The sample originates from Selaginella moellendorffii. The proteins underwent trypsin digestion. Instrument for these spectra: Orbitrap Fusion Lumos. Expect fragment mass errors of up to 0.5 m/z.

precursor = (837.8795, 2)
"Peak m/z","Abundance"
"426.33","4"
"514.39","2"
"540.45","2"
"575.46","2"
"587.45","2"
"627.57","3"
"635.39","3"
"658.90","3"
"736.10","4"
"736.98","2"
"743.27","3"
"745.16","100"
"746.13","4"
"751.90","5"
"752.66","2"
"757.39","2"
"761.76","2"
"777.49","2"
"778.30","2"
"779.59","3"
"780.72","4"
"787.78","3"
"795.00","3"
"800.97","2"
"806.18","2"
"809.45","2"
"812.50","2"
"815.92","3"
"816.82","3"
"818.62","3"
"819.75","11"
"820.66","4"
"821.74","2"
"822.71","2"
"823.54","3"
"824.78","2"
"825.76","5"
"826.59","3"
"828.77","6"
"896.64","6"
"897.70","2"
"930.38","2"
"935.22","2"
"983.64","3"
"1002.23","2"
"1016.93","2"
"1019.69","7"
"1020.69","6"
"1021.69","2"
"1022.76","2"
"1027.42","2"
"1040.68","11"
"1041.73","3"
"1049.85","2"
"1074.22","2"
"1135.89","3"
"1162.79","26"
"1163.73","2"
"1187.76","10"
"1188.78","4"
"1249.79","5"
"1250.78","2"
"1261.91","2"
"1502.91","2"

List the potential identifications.
1. DAPGFFGSGPDSNPRPG (prob. 0.99)

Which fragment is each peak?
y4: 426.33
y5: 540.45
y6: 627.57
y9: 896.64
y10: 983.64
y11: 1040.68
y12: 1187.76
y15++: 745.16
y16++: 780.72
b6: 635.39
b8: 779.59
b13: 1249.79
b15: 1502.91
b9-H2O: 818.62
y9 M+1: 897.70
y11 M+1: 1041.73
y12 M+1: 1188.78
b13 M+1: 1250.78